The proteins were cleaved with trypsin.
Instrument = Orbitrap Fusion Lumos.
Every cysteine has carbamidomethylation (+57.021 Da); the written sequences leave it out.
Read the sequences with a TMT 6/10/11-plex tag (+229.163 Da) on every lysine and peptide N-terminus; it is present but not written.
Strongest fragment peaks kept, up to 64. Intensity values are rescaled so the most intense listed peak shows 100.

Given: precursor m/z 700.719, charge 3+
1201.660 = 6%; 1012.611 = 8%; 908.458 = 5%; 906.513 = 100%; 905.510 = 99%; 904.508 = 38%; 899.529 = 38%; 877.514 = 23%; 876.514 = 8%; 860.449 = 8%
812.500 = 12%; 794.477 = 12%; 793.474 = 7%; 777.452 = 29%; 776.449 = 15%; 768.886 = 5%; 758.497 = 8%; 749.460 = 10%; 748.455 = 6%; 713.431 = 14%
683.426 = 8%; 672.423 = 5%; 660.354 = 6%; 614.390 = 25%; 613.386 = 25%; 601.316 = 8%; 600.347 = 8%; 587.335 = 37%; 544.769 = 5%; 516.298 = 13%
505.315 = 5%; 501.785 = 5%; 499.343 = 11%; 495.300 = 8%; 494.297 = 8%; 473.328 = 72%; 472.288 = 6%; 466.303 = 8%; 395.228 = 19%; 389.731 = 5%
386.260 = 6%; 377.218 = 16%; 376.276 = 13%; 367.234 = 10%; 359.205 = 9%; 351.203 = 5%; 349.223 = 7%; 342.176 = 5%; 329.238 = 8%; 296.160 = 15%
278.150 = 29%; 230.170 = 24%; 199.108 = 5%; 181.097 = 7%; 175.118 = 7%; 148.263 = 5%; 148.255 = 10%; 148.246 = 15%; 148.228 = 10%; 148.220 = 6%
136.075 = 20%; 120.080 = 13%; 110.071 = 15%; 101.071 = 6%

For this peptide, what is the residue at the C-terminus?
R (arginine).

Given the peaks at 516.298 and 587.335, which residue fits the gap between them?
Here the gap is 71.037, a match for alanine (A) with its residue mass of 71.037.

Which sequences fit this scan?
GSAAALCNNLSVLQLPSR
Probability correct: 99%

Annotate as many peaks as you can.
y1 at 175.118, y3 at 359.205, y4 at 472.288, y5 at 600.347, y6 at 713.431, y7 at 812.500, y8 at 899.529, y9 at 1012.611, b4 at 516.298, b5 at 587.335, b7 at 860.449, y3-17 at 342.176, imm(Q) at 101.071, intact tag at 230.170

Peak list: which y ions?
y1, y3, y4, y5, y6, y7, y8 and y9.

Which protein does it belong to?
WD repeat-containing protein 54 beta-propeller domain-containing protein (WDR54, A0ABI7YEN1), residues 46 to 63.